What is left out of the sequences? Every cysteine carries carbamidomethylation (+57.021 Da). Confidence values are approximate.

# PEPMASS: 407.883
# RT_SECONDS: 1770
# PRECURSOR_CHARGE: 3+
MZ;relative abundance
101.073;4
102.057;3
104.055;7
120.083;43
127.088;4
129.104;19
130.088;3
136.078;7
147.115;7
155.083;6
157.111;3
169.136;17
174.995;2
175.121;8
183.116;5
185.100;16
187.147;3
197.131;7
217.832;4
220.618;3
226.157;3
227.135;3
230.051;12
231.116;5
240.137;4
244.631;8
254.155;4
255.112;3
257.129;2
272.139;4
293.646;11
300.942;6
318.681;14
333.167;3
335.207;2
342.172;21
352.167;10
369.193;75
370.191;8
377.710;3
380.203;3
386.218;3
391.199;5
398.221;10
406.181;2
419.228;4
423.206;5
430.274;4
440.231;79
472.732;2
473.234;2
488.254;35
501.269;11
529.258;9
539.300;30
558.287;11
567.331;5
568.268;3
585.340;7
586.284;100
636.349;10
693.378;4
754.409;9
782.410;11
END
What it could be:
  RPGSMGPVAPN[-17.0265]R (likely, 75%)
Identified fragments: 104.055 -> immonium M, 127.088 -> internal PG-CO, 155.083 -> internal PG, 157.111 -> y1-H2O, 169.136 -> internal PV-CO, 175.121 -> y1, 185.100 -> y3(2+), 197.131 -> internal PV, 220.618 -> y4(2+), 254.155 -> internal GPV, 255.112 -> y2-NH3, 272.139 -> y2, 293.646 -> b6(2+), 318.681 -> y6(2+), 333.167 -> b7-H2O(2+), 342.172 -> b7(2+), 352.167 -> y3-NH3, 369.193 -> y3, 398.221 -> b4, 423.206 -> y4-NH3, 440.231 -> y4, 501.269 -> a5, 529.258 -> b5, 539.300 -> y5, 558.287 -> a6, 568.268 -> b6-H2O, 586.284 -> b6, 636.349 -> y6, 693.378 -> y7, 754.409 -> a8, 782.410 -> b8

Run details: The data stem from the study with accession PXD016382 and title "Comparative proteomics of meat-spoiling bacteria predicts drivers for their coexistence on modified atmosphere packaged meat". The sample: material: bacterial cells; medium: meat simulation medium; time: exponential growth phase. The protein sample was treated with trypsin for digestion. Note that the data were acquired on Q Exactive HF-X with HCD fragmentation.